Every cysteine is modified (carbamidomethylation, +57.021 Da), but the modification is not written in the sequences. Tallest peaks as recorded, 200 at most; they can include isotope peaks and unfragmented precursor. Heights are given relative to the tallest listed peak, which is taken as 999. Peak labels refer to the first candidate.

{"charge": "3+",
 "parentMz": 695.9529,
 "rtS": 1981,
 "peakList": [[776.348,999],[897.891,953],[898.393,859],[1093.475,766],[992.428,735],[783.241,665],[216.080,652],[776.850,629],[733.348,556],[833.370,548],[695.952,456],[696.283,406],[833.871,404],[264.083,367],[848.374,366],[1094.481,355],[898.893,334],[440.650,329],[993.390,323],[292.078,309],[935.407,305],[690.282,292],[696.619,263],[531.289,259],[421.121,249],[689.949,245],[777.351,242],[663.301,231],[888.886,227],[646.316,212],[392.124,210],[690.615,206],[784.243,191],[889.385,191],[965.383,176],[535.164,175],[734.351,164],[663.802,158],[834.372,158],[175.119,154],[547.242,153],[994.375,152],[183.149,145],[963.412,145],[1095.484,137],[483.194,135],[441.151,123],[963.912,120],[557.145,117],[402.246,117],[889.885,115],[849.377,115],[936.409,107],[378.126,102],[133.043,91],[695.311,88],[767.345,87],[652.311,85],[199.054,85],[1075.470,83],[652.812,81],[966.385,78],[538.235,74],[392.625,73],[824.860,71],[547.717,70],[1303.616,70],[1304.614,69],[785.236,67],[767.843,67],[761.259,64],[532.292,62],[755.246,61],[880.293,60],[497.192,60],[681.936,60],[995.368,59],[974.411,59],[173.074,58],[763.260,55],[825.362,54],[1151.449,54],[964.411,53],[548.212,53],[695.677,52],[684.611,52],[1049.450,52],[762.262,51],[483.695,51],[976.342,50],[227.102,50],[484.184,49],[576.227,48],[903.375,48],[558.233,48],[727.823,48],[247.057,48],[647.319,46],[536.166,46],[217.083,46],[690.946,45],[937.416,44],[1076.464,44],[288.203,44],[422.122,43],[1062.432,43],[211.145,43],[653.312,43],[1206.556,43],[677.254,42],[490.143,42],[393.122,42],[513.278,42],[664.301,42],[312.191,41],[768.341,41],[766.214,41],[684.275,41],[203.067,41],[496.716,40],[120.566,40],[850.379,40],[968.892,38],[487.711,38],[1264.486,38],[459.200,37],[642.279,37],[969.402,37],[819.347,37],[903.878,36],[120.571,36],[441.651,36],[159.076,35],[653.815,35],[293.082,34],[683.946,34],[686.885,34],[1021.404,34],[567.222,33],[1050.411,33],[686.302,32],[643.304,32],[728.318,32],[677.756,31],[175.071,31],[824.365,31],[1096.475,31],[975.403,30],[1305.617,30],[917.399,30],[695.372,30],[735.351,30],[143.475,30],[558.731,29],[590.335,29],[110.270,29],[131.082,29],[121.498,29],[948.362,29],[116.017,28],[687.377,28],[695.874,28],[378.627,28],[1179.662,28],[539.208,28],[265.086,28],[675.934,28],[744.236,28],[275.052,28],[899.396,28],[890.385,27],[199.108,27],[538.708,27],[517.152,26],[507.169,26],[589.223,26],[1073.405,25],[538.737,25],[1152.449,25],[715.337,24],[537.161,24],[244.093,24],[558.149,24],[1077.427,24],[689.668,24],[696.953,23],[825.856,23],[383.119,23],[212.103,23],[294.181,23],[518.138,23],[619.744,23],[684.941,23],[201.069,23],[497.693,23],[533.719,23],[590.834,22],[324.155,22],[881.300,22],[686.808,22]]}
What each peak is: 776.348 y14++ | 897.891 y16++ | 898.393 y16++ iso1 | 1093.475 y10+ | 992.428 y9+ | 783.241 b6+ | 776.850 y14++ iso1 | 733.348 y6+ | 833.370 y15++ | 695.952 precursor+++ | 696.283 precursor+++ iso1 | 833.871 y15++ iso1 | 264.083 a2+ | 848.374 y7+ | 1094.481 y10+ iso1 | 898.893 y16++ iso2 | 292.078 b2+ | 935.407 y8+ | 690.282 precursor-H2O+++ iso1 | 696.619 precursor+++ iso2 | 531.289 y4+ | 421.121 b3+ | 689.949 precursor-H2O+++ | 777.351 y14++ iso2 | 888.886 y16-H2O++ | 646.316 y5+ | 690.615 precursor-H2O+++ iso2 | 784.243 b6+ iso1 | 889.385 y16-H2O++ iso1 | 535.164 b4+ | 734.351 y6+ iso1 | 834.372 y15++ iso2 | 175.119 y1+ | 547.242 y10++ | 183.149 internal-PI-CO | 963.412 y17++ | 1095.484 y10+ iso2 | 963.912 y17++ iso1 | 402.246 y3+ | 889.885 y16-H2O++ iso2 | 849.377 y7+ iso1 | 936.409 y8+ iso1 | 133.043 a1+ | 767.345 y14-H2O++ | 652.311 y12++ | 1075.470 y10-H2O+ | 652.812 y12++ iso1 | 538.235 y10-H2O++ | 824.860 y15-NH3++ | 1303.616 y12+ | 1304.614 y12+ iso1 | 767.843 y14-H2O++ iso1 | 532.292 y4+ iso1 | 755.246 a6+ | 880.293 b7+ | 974.411 y9-H2O+ | 825.362 y15-NH3++ iso1 | 1151.449 b10+ | 964.411 y17++ iso2 | 727.823 y13++ | 647.319 y5+ iso1 | 536.166 b4+ iso1 | 690.946 precursor-H2O+++ iso3 | 937.416 y8+ iso2 | 1076.464 y10-H2O+ iso1 | 288.203 y2+ | 422.122 b3+ iso1 | 211.145 internal-PI | 653.312 y12++ iso2 | 1206.556 y11+ | 393.122 a3+ | 513.278 y4-H2O+ | 312.191 internal-PIT | 768.341 y14-H2O++ iso2 | 766.214 b6-NH3+ | 203.067 internal-SD | 496.716 y9++ | 850.379 y7+ iso2 | 487.711 y9-H2O++ | 459.200 y8-H2O++ | 159.076 internal-TG | 653.815 y12++ iso3 | 293.082 b2+ iso1 | 643.304 y12-H2O++ | 728.318 y13++ iso1 | 175.071 internal-SD-CO | 824.365 y15-H2O++ | 1305.617 y12+ iso2 | 917.399 y8-H2O+ | 735.351 y6+ iso2 | 131.082 internal-TG-CO | 265.086 a2+ iso1 | 899.396 y16++ iso3 | 890.385 y16-H2O++ iso3 | 517.152 b4-H2O+ | 507.169 a4+ | 538.737 y10-H2O++ iso1 | 1152.449 b10+ iso1 | 715.337 y6-H2O+ | 244.093 internal-EN | 696.953 precursor+++ iso3 | 212.103 internal-NP | 294.181 internal-PIT-H2O | 518.138 b4-NH3+ | 881.300 b7+ iso1
Assignment: CMENPEPITGSDSDENLR, carrying a sodium ion in place of a proton (+21.982 Da) at an undetermined site (prob. 0.90)
Protein match: Condensin complex subunit dpy-26 (dpy-26, G5EGE9)

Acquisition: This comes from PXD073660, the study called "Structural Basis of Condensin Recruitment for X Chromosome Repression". The sample analysed here came from Caenorhabditis elegans. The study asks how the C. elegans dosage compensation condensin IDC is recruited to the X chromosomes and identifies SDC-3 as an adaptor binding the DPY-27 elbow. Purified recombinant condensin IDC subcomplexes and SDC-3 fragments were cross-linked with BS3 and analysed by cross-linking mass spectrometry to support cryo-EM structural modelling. Recorded for this sample: treatment: BS3 cross-linking; dose: 0.5 mM BS3; extract: in-gel trypsin digest of cross-linked bands. For digestion, trypsin was used. The instrument was Orbitrap Ascend.